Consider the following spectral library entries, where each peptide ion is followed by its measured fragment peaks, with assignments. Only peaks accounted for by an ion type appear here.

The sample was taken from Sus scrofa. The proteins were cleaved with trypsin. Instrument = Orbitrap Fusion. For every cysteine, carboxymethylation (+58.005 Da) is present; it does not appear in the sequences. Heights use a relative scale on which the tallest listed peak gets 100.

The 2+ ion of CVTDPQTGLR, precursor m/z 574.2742
(134.027, 3.29) a_1
(175.119, 5.89) y_1
(201.123, 1.84) internal VT
(217.082, 4.32) internal TD
(226.119, 1.57) internal PQ
(233.095, 86.43) a_2
(243.079, 2.13) b_2-H2O
(261.091, 28.42) b_2
(336.196, 22.52) y_6++
(344.128, 3.92) b_3-H2O
(345.225, 3.03) y_3
(362.139, 5.70) b_3
(446.272, 5.22) y_4
(459.155, 2.73) b_4-H2O
(477.166, 3.91) b_4
(565.269, 3.57) precursor-H2O++
(653.373, 1.32) y_6-H2O
(654.357, 1.71) y_6-NH3
(671.385, 100.00) y_6
(786.410, 18.23) y_7
(869.442, 1.57) y_8-H2O
(887.458, 57.96) y_8
Confidence in the match: very strong

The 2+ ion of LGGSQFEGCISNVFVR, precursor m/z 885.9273
(175.120, 15.94) y_1
(216.099, 6.97) internal SQ
(274.189, 7.53) y_2
(315.168, 6.20) b_4
(330.141, 4.94) internal GGSQ
(421.260, 26.01) y_3
(426.205, 5.46) b_5-NH3
(443.230, 8.95) b_5
(520.327, 5.92) y_4
(572.293, 5.35) b_6-H2O
(573.272, 7.32) b_6-NH3
(590.297, 6.56) b_6
(634.372, 9.66) y_5
(701.327, 6.38) b_7-H2O
(719.341, 6.91) b_7
(719.848, 7.69) y_12-H2O++
(720.350, 10.84) y_12-H2O++ isotope
(721.407, 40.86) y_6
(834.492, 18.30) y_7
(877.424, 13.60) precursor-NH3++
(995.509, 14.96) y_8
(1052.528, 100.00) y_9
(1163.567, 7.99) y_10-H2O
(1164.553, 5.69) y_10-NH3
(1181.570, 70.10) y_10
(1328.640, 60.73) y_11
Confidence in the match: very strong

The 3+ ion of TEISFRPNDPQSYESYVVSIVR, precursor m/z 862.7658
(175.119, 7.64) y_1
(203.103, 33.33) a_2
(223.108, 9.50) internal SY-CO
(226.119, 9.34) internal PQ
(231.098, 57.76) b_2
(251.103, 6.01) internal SY
(274.188, 6.08) y_2
(293.113, 4.90) internal YE
(313.151, 5.13) internal PQS
(327.130, 4.55) internal PND
(344.183, 9.30) b_3
(380.146, 5.78) internal SYE
(387.272, 7.32) y_3
(474.305, 35.84) y_4
(573.374, 55.03) y_5
(605.258, 4.53) internal PQSYE
(634.311, 4.60) b_11-H2O++
(643.313, 9.61) b_11++
(672.442, 56.30) y_6
(677.825, 15.32) b_12-H2O++
(686.830, 11.87) b_12++
(734.385, 28.83) b_6
(754.887, 6.89) y_13-H2O++
(755.386, 7.02) y_13-NH3++
(759.355, 8.77) b_13-H2O++
(759.858, 8.92) b_13-H2O++ isotope
(763.899, 15.54) y_13++
(832.881, 7.35) b_14++
(835.506, 46.04) y_7
(867.396, 7.57) b_15-H2O++
(867.896, 10.36) b_15-H2O++ isotope
(922.537, 100.00) y_8
(927.461, 7.88) b_8-H2O
(945.480, 9.15) b_8
(1005.013, 7.40) y_17++
(1033.562, 5.62) y_9-H2O
(1051.578, 66.55) y_9
(1060.507, 71.00) b_9
(1078.541, 9.81) y_18++
(1079.043, 16.24) y_18++ isotope
(1113.552, 8.62) y_19-NH3++
(1122.061, 38.18) y_19++
(1157.549, 5.93) b_10
(1170.095, 9.60) y_20-NH3++
(1178.599, 36.74) y_20++
(1179.102, 61.28) y_20++ isotope
(1214.641, 30.59) y_10
(1285.618, 21.62) b_11
(1301.672, 42.07) y_11
(1354.637, 7.47) b_12-H2O
(1355.641, 8.03) b_12-H2O isotope
(1372.650, 11.00) b_12
(1526.786, 14.75) y_13
Confidence in the match: very strong

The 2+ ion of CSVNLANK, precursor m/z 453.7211
(129.102, 54.44) y_1-H2O
(130.086, 15.55) y_1-NH3
(134.027, 64.45) a_1
(147.113, 22.79) y_1
(159.113, 10.78) internal SV-CO
(187.107, 4.92) internal SV
(200.139, 17.31) internal NL-CO
(214.118, 16.72) internal VN
(221.059, 85.60) a_2
(228.134, 22.18) internal NL
(231.043, 48.95) b_2-H2O
(243.145, 5.95) y_2-H2O
(244.129, 15.91) y_2-NH3
(249.054, 48.29) b_2
(261.156, 60.55) y_2
(299.172, 15.12) internal NLA
(301.151, 7.42) internal SVN
(315.167, 5.41) y_3-NH3
(327.203, 10.26) internal VNL
(330.112, 23.11) b_3-H2O
(332.193, 61.57) y_3
(445.277, 44.48) y_4
(462.164, 6.09) b_4
(542.293, 28.17) y_5-NH3
(559.320, 100.00) y_5
(641.362, 7.20) y_6-NH3
(658.388, 56.49) y_6
(745.418, 28.39) y_7
Confidence in the match: very strong